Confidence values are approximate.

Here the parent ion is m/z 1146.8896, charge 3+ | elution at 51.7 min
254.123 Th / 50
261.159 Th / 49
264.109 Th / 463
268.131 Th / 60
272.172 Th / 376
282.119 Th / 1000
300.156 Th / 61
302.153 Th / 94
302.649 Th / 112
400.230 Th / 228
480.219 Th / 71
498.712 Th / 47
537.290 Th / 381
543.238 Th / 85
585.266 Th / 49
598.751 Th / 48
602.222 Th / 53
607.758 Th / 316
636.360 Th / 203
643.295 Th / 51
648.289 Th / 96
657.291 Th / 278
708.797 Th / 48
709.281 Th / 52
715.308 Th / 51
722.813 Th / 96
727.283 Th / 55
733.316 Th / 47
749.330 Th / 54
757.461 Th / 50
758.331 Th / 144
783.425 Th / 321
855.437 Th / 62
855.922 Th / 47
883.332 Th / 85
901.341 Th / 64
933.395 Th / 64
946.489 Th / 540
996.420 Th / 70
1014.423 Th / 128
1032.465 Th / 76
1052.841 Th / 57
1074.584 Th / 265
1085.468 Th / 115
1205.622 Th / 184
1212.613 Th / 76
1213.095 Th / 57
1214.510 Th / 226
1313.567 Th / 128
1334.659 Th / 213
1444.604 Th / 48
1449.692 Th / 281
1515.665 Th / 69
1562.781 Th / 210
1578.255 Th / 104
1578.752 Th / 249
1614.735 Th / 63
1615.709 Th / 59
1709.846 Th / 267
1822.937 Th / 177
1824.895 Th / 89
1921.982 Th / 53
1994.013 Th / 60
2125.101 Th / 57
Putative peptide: SGHPTSC[Carbamidomethyl]SSIAEVMAVLFLDEMKYFVHQPR isolated at M+2
Reliability: near certain
Lower-ranked matches: none
Molecular formula: C152H234N40O45S3; Calculated mass: 3435.6414 Da; Backbone bonds with an ion: 23 of 29; Measured neutral mass: 3437.647 Da (M+2 peak)
Marked peaks: a3 (254.123), int. LF (261.159), b3-H2O (264.109), y2 (272.172), b3 (282.119), int. AEV (300.156), int. VMA (302.153), y3 (400.230), b5 (480.219), b10-H2O++ (498.712), y4 (537.290), b11++ (543.238), b12-H2O++ (598.751), b12++ (607.758), y5 (636.360), b13-H2O++ (648.289), b13++ (657.291), b7-H2O (709.281), b14++ (722.813), b7 (727.283), b15-H2O++ (749.330), b15++ (758.331), y6 (783.425), b9-H2O (883.332), b9 (901.341), y7 (946.489), b10-H2O (996.420), b10 (1014.423), y8 (1074.584), b11 (1085.468), y9 (1205.622), b12 (1214.510), b13 (1313.567), y10 (1334.659), b14 (1444.604), y11 (1449.692), b15 (1515.665), y12 (1562.781), y27++ (1578.255), y27++ M+1 (1578.752), b16 (1614.735), y13 (1709.846), y14 (1822.937), y15 (1921.982)

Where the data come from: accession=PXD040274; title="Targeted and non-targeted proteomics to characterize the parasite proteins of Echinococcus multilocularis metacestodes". Source species: Echinococcus multilocularis. The sample: material: metacestode vesicle tissue; method: nanoLC C18, Q Exactive, data-dependent label-free. The protease here was trypsin. For these spectra the fragmentation method was HCD.